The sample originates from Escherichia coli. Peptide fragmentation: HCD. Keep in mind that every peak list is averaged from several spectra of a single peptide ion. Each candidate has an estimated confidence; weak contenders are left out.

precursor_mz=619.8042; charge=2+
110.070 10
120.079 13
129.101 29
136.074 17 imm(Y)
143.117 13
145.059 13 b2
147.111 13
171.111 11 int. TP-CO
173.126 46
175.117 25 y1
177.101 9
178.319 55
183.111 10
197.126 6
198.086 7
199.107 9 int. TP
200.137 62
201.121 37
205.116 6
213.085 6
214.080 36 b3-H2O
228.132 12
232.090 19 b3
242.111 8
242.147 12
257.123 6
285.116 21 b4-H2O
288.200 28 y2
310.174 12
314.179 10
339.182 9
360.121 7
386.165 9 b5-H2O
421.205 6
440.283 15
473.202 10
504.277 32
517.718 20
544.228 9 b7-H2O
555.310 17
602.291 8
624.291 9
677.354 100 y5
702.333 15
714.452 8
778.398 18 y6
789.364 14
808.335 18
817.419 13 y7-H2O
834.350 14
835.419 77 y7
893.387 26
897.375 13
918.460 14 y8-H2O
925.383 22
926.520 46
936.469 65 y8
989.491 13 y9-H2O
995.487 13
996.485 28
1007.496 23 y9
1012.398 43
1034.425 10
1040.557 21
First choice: SGSATGTPYELR (very high)
Mods: none
Chemical formula: C52H83N15O20
Calculated monoisotopic mass: 1237.5939 Da
Species: Escherichia coli